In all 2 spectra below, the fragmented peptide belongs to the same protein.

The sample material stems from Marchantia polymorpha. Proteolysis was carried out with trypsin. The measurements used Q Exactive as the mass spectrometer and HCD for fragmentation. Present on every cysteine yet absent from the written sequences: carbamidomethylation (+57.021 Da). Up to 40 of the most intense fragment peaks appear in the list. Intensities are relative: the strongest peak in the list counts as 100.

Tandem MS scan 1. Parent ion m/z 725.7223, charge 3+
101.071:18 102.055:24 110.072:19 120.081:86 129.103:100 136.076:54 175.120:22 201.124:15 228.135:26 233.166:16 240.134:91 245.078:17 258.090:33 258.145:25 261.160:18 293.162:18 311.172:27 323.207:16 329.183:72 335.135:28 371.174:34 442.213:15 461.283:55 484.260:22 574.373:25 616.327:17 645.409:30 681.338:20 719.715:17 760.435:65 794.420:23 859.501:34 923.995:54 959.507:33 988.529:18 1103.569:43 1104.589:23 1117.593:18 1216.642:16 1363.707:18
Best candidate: EKAPCIIFIDEVDAIGTKR (confident, 99%)
Marked peaks:
ion	m/z
a1	102.055
imm(F)	120.081
y1	175.120
internal-IF-CO	233.166
b2-H2O	240.134
internal-DE	245.078
internal-PC	258.090
b2	258.145
internal-IF	261.160
b3-H2O	311.172
y6^2+	323.207
b3	329.183
internal-PCI	371.174
internal-APCI	442.213
y4	461.283
internal-PCII	484.260
y5	574.373
y16^3+	616.327
y6	645.409
b6-H2O	681.338
precursor-H2O^3+	719.715
y7	760.435
b7-H2O	794.420
y8	859.501
y16^2+	923.995
b8	959.507
y9	988.529
y10	1103.569
y11	1216.642
y12	1363.707

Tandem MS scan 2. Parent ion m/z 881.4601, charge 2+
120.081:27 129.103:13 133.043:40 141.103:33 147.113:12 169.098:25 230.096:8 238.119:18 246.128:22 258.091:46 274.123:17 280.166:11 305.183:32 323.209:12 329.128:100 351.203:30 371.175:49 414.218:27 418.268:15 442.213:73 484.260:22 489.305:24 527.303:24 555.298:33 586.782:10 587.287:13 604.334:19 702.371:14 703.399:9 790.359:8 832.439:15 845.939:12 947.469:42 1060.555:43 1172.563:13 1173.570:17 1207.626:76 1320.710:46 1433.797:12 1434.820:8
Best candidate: APCIIFIDEVDAIGTK (confident, 99%)
Marked peaks:
ion	m/z
imm(F)	120.081
y1-H2O	129.103
imm(C(cam))	133.043
a2	141.103
y1	147.113
b2	169.098
internal-PC-CO	230.096
internal-CI-CO	246.128
internal-PC	258.091
internal-CI	274.123
y3	305.183
b3	329.128
internal-PCI	371.175
a4	414.218
y4	418.268
b4	442.213
internal-PCII	484.260
y5	489.305
a5	527.303
b5	555.298
y6	604.334
b6	702.371
y7	703.399
y8	832.439
y15^2+	845.939
y9	947.469
y10	1060.555
y11	1207.626
y12	1320.710
y13	1433.797

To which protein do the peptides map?
AAA+ ATPase domain-containing protein (AXG93_862s1010, A0A176WJA4).

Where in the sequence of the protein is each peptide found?
EKAPCIIFIDEVDAIGTKR (262-280), APCIIFIDEVDAIGTK (264-279).

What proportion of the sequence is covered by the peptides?
Residues covered: 19; residues in the protein: 424; coverage: 4%.